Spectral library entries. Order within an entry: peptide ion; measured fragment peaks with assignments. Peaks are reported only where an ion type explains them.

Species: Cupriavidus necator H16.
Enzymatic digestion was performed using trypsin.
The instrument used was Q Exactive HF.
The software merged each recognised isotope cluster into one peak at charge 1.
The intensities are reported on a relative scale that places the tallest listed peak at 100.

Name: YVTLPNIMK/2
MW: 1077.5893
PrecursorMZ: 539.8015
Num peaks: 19
104.053 2 immonium M
129.102 5 y1-H2O
130.086 3 y1-NH3
136.076 100 immonium Y
147.113 5 y1
187.145 6 internal-TL-CO
201.124 2 internal-VT
212.103 16 internal-PN
215.139 2 internal-TL
235.144 42 a2
263.138 7 b2
278.153 3 y2
325.187 17 internal-LPN
346.175 4 b3-H2O
391.239 2 y3
505.275 2 y4
602.334 21 y5
715.413 3 y6
816.460 9 y7
Estimated confidence: 0.99

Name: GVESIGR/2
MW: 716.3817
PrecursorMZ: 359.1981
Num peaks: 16
102.055 14 immonium E
112.087 3 immonium R-NH3
129.102 100 a2
157.097 12 b2
158.093 6 y1-NH3
173.129 2 internal-SI-CO
175.119 19 y1
199.073 2 internal-ES-H2O
201.123 3 internal-SI
215.117 2 y2-NH3
217.082 3 internal-ES
232.140 12 y2
286.140 2 b3
345.227 3 y3
432.258 12 y4
561.299 23 y5
Estimated confidence: 0.98

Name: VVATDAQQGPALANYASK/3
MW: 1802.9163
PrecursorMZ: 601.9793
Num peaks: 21
101.071 31 immonium Q
129.103 21 y1-H2O
130.087 40 y1-NH3
136.076 10 immonium Y
147.113 15 y1
171.149 100 a2
199.145 43 b2
226.118 11 internal-GPA
234.144 16 y2
270.107 9 internal-ATD-H2O
288.117 10 internal-ATD
305.185 11 y3
349.150 10 internal-ANY
359.155 15 internal-ATDA
468.243 9 y4
486.249 6 b5
582.289 9 y5
653.324 20 y6
766.402 11 y7
934.490 19 y9
991.513 11 y10
Estimated confidence: 0.99

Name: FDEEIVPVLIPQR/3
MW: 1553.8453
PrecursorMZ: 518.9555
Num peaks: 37
102.055 6 immonium E
112.088 4 immonium R-NH3
120.081 54 immonium F
169.134 71 internal-VP-CO
175.119 44 y1
197.129 44 internal-VP
199.180 7 internal-LI-CO
215.140 5 internal-EI-CO
226.119 10 internal-PQ
227.175 3 internal-LI
235.108 9 a2
241.082 4 internal-EE-H2O
243.132 3 internal-EI
245.076 17 internal-DE
259.093 22 internal-EE
263.103 22 b2
286.152 5 y2-NH3
303.178 10 y2
310.213 18 internal-IVP
356.109 4 internal-DEE-H2O
372.178 7 internal-EEI
374.118 22 internal-DEE
382.219 4 y3-H2O
383.203 21 y3-NH3
392.144 14 b3
400.231 100 y3
487.204 7 internal-DEEI
503.177 4 b4-H2O
513.314 31 y4
521.189 28 b4
606.277 3 a5
626.399 71 y5
634.270 15 b5
725.462 14 y6
733.338 6 b6
822.520 46 y7
830.392 5 b7
Estimated confidence: 0.99

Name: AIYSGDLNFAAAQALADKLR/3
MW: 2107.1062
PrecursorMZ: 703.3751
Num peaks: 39
101.071 2 immonium Q
120.081 10 immonium F
136.076 100 immonium Y
143.081 2 internal-AA
145.061 2 internal-SG
157.134 79 a2
175.119 8 y1
185.129 23 b2
201.124 1 internal-DL-CO
223.108 9 internal-YS-CO
228.134 4 internal-LN
229.118 1 internal-DL
233.093 2 internal-YS-H2O
234.124 2 internal-NF-CO
251.102 7 internal-YS
260.088 9 internal-SGD
262.119 4 internal-NF
286.140 1 internal-GDL
288.202 2 y2
330.179 1 b3-H2O
333.156 3 internal-NFA
343.162 1 internal-DLN
348.190 3 b3
373.172 2 internal-SGDL
375.202 2 internal-LNF
404.192 1 internal-NFAA
416.298 12 y3
423.150 3 internal-YSGD
531.327 3 y4
602.359 4 y5
715.444 6 y6
786.485 10 y7
897.520 2 y8-NH3
914.532 7 y8
985.577 16 y9
1056.612 18 y10
1127.648 20 y11
1274.728 6 y12
1388.766 4 y13
Estimated confidence: 0.99